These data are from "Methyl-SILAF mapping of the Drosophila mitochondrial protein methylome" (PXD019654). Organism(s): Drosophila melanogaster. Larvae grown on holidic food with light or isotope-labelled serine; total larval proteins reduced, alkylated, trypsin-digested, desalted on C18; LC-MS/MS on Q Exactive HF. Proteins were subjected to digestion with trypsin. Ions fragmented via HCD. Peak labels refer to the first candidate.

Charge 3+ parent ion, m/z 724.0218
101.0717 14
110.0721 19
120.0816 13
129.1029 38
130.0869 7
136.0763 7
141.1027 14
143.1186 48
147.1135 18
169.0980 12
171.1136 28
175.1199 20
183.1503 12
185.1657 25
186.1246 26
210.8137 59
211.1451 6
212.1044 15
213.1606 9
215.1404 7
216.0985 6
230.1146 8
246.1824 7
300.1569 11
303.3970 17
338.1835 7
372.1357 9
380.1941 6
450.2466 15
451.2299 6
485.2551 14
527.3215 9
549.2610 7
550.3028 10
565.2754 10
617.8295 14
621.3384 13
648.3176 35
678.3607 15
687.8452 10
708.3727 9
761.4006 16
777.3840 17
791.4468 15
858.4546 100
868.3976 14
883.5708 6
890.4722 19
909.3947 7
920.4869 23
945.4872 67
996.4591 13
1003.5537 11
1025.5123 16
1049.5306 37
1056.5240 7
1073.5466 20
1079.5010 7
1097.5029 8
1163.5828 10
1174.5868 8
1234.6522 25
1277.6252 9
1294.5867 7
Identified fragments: 101.0717: immonium Q; 110.0721: immonium H; 120.0816: immonium F; 136.0763: immonium Y; 143.1186: a2; 171.1136: b2; 175.1199: y1; 183.1503: internal PL-CO; 211.1451: internal PL; 212.1044: internal QT-H2O; 216.0985: internal QS; 230.1146: internal QT; 300.1569: b3; 338.1835: y2; 380.1941: internal EIH; 451.2299: internal EIHA; 485.2551: y3; 549.2610: b10++; 550.3028: b5; 621.3384: b6; 648.3176: y4; 708.3727: b7; 761.4006: y5; 858.4546: y6; 868.3976: b8; 945.4872: y7; 996.4591: b9; 1056.5240: y8-NH3; 1073.5466: y8; 1079.5010: b10-H2O; 1097.5029: b10; 1174.5868: y9; 1294.5867: b12-H2O
Best hit: AVEIHASC[+57.0215]QTQSPLYFYR
ID confidence: confident
Monoisotopic mass: 2169.0313 Da; Mass error: +5.6 ppm; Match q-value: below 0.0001; Source protein: carboxylesterase (clt, Q9W2F4); Protein positions: 420-437; Species: Drosophila melanogaster; Measured neutral mass: 2169.044 Da; Order not shown by the fragments: A1-V2, I4-H5